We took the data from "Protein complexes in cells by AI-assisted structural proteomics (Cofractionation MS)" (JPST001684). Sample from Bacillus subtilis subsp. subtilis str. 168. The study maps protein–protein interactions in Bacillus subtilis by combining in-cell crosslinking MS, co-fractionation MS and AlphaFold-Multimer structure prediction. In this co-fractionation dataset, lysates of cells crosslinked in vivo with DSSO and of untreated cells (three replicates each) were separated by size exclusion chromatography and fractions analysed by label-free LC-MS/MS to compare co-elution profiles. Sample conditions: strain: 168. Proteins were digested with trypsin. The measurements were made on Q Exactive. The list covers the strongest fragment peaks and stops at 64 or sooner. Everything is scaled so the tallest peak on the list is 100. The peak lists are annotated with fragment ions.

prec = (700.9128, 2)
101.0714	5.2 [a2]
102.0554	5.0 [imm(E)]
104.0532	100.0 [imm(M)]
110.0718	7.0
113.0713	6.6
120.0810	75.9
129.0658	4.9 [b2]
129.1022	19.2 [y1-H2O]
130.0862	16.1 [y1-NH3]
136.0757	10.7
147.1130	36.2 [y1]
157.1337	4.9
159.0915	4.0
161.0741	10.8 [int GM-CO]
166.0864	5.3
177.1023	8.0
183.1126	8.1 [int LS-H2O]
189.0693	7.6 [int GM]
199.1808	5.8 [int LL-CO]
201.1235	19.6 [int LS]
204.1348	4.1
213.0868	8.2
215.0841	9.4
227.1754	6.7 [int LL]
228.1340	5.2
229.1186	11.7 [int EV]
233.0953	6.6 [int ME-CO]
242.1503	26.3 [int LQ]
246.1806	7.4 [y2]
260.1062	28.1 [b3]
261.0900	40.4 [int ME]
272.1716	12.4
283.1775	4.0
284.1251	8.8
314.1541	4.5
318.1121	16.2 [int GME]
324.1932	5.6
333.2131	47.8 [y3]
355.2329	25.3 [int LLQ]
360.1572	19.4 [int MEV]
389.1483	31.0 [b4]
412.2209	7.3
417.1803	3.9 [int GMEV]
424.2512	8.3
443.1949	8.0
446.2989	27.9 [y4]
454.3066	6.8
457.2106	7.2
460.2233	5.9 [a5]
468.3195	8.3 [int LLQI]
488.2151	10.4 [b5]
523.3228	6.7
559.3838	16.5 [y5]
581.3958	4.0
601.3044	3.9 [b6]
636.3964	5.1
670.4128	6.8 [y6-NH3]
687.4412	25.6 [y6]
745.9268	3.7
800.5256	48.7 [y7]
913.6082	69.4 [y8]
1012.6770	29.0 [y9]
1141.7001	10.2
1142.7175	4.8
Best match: AGMEVLLQILSVK 0.99
Monoisotopic mass: 1399.8109 Da; Share of listed intensity explained: 75%; Bonds covered: 11 of 12; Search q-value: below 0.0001; Source protein: tRNA 5-hydroxyuridine methyltransferase (trmR, O32036); Species: Bacillus subtilis; Measured neutral mass: 1399.811 Da; Order taken from the database: A1-G2